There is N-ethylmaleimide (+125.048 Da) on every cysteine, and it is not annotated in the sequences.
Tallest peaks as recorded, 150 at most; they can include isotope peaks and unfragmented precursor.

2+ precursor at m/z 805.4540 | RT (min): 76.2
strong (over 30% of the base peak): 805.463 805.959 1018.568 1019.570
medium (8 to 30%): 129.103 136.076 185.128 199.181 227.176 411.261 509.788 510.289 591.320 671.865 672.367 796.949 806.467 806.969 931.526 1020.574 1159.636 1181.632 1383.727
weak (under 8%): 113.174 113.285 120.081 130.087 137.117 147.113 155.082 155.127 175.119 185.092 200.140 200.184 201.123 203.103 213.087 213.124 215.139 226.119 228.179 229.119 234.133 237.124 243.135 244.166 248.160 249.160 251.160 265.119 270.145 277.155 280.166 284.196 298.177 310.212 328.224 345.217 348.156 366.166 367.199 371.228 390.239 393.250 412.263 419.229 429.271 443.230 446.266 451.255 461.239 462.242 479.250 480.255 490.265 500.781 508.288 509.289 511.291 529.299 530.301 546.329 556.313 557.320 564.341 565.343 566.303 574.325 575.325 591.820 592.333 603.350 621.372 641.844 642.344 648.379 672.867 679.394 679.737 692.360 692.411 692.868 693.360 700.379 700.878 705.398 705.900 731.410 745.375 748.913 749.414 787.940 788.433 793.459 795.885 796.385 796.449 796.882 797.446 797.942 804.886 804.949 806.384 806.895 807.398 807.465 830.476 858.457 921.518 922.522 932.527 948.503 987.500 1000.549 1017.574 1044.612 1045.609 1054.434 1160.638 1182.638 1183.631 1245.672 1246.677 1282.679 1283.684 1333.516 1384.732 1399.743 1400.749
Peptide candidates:
  LLTTYPQTALHSVR[+10.0083]: 0.99
PTMs: a heavy SILAC label on R14
Precursor mass error: +4.4 ppm
Explained intensity: 52%
Backbone bonds with an ion: 13 of 13
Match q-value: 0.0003
Neutral mass: 1608.893 Da
Annotated peaks:
y1	185.13
y2	284.20
y3	371.23
y4	508.29
y5	621.37
y6	692.41
y7	793.46
y8	921.52
y9	1018.57
y9 2+	509.79
y10	1181.63
y10 2+	591.32
y11	1282.68
y11 2+	641.84
y12	1383.73
y13 2+	748.91
b2	227.18
b3	328.22
b4	429.27
b5	592.33
y9-H2O	1000.55
y9-H2O 2+	500.78
b3-H2O	310.21
b4-H2O	411.26
b5-H2O	574.33
a2	199.18
a5	564.34
precursor-H2O 2+	796.45
internal TT-H2O	185.09
internal TT	203.10
internal LT	215.14
internal PQ	226.12
internal TY-CO	237.12
internal TY	265.12
internal TTY-H2O	348.16
internal TTY	366.17
internal LTTY	479.25
internal PQTAL	511.29
imm. Y	136.08
a2 isotope	200.18
b2 isotope	228.18
b4-H2O isotope	412.26
internal LTTY isotope	480.26
y4 isotope	509.29
y9 2+ isotope	510.29
a5 isotope	565.34
b5-H2O isotope	575.33
y10 2+ isotope	591.82
y11 2+ isotope	642.34
y13 2+ isotope	749.41
precursor-H2O 2+ isotope	796.95
precursor-H2O 2+ 2nd isotope	797.45
precursor-H2O 2+ 3rd isotope	797.94
y8 isotope	922.52
y9 isotope	1019.57
y9 2nd isotope	1020.57
y10 isotope	1182.64
y10 2nd isotope	1183.63
y11 isotope	1283.68
y12 isotope	1384.73

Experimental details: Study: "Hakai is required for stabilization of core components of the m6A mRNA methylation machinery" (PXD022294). The sample material stems from Drosophila melanogaster. Proteins were cut into peptides with trypsin. Instrument used: Q Exactive Plus. Fragmentation used: HCD.